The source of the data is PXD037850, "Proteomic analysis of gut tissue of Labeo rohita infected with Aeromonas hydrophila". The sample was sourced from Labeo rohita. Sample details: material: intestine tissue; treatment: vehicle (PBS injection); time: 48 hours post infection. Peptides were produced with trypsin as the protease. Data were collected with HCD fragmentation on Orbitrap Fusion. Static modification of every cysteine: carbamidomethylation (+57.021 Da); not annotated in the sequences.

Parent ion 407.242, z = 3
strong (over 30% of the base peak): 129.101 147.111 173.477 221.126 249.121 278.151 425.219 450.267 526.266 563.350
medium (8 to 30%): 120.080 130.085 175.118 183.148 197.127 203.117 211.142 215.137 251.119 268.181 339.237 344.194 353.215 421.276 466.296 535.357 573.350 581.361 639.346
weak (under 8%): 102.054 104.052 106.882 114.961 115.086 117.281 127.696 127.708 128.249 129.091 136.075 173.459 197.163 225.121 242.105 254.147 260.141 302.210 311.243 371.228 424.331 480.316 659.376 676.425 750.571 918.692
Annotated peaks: 102.054 = a1, 104.052 = Imm-M, 120.080 = Imm-F, 129.101 = y1-H2O, 130.085 = y1-NH3, 147.111 = y1, 183.148 = internal PI-CO, 211.142 = internal PI, 215.137 = a2, 221.126 = internal TF-CO, 225.121 = b2-H2O, 249.121 = internal TF, 260.141 = y2-H2O, 278.151 = y2, 339.237 = internal LKP, 353.215 = b3-H2O, 371.228 = b3, 425.219 = y3, 450.267 = b4-H2O, 526.266 = y4, 563.350 = b5-H2O, 581.361 = b5, 639.346 = y5
Call: ELKPIITFMK
P(correct): 0.99
Modified residues: none
Formula: C58H98N12O14S
Explained intensity: 71%
Bonds covered: 6 of 9
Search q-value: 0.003
Observed mass: 1218.704 Da
Order taken from the database: E1-K3, P4-I5